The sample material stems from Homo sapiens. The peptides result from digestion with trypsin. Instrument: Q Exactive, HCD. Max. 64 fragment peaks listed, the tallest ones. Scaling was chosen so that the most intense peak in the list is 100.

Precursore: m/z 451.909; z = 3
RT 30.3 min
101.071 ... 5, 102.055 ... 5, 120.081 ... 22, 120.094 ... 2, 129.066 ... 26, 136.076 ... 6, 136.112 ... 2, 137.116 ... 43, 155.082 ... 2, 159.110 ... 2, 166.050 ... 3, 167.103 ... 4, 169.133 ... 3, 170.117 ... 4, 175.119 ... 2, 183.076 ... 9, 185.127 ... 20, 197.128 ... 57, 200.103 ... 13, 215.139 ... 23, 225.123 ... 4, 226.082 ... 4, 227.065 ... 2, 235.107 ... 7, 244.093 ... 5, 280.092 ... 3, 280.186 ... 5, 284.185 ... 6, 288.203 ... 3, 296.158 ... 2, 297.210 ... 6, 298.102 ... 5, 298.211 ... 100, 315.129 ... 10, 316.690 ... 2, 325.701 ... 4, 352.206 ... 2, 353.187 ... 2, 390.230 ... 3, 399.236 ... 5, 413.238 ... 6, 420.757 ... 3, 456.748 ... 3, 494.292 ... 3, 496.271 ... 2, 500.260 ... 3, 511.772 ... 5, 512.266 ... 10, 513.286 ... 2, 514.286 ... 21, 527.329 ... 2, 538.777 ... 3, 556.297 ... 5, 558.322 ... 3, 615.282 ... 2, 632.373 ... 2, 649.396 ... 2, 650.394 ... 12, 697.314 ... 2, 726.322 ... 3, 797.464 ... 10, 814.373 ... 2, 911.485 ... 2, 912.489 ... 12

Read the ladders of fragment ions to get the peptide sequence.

With a charge of 3+, the precursor at m/z 451.909 amounts to 1352.705 Da as a neutral molecule.

Reading the y ions from the C-terminus, with water plus a proton (19.018) as the start:
y1 185.127: +166.109 = R(+10.01)
y2 298.211: +113.084 = L/I
y3 413.238: +115.027 = D
y4 514.286: +101.048 = T
y5 650.394: +136.108 = K(+8.01)
y6 797.464: +147.070 = F
y7 912.489: +115.025 = D
Going from the last y ion to the whole peptide (MH+): 441.22 = an unresolved gap

Together the steps give [gap 441.22]DFK[+8.0142]TDLR[+10.0083], with each open stretch written as its mass. Leu and Ile weigh the same, so both are written L.

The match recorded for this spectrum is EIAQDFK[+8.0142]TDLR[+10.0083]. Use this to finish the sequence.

441.22 = EIAQ (calculated 441.222)
Peptide mass: 1352.705 Da (calculated).

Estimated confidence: almost certain
Matched peaks: {"185.127": "y_1", "298.211": "y_2", "413.238": "y_3", "514.286": "y_4", "650.394": "y_5", "325.701": "y_5^2+", "797.464": "y_6", "399.236": "y_6^2+", "912.489": "y_7", "456.748": "y_7^2+", "556.297": "y_9^2+", "496.271": "y_4-H2O", "390.230": "y_6-H2O^2+", "511.772": "y_8-H2O^2+", "512.266": "y_8-NH3^2+", "225.123": "b_2-H2O", "296.158": "b_3-H2O", "102.055": "a_1", "215.139": "a_2", "200.103": "int. AQ", "244.093": "int. QD", "284.185": "int. FK[+8.0142]", "315.129": "int. AQD", "500.260": "int. DFK[+8.0142]T", "101.071": "Imm-Q", "120.081": "Imm-F"}